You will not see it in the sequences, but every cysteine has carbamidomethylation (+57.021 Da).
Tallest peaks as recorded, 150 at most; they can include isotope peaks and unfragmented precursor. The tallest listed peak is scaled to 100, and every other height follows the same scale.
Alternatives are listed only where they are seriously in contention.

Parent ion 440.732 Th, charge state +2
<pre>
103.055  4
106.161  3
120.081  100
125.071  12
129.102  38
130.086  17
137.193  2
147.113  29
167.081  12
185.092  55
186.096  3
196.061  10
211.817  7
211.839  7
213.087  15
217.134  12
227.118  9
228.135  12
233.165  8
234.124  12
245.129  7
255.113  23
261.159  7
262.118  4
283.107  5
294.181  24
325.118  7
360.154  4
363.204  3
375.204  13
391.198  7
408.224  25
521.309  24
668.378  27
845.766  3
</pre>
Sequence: DPFLNFK 99%
Molecular formula: C43H61N9O11
Calculated monoisotopic mass: 879.4491 Da
Intensity explained: 79%
Organism: Cupriavidus necator
Observed mass: 879.449 Da
Order not fixed by the main ion series: D1-P2
Fragment ions: {"120.081": "imm F", "129.102": "y1-18", "130.086": "y1-17", "147.113": "y1", "185.092": "a2", "186.096": "a2 13C", "213.087": "b2", "217.134": "int PF-28", "228.135": "int LN", "234.124": "int NF-28", "245.129": "int PF", "261.159": "y4^2", "262.118": "int NF", "294.181": "y2", "360.154": "b3", "375.204": "int FLN", "391.198": "y3-17", "408.224": "y3", "521.309": "y4", "668.378": "y5"}

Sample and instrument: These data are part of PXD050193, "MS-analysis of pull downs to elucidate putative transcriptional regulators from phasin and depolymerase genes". Sample: Cupriavidus necator H16. Recorded for this sample: strain: Re2058/pCB113 (derived from H16); material: promoter pull-down eluate from crude protein extract; medium: mineral salts medium with canola oil and urea; treatment: promoter DNA pull-down. Peptides were generated by digestion with trypsin. Acquisition was done on Q Exactive HF. Processing: isotope clusters collapsed and converted to charge 1; other peaks left as measured.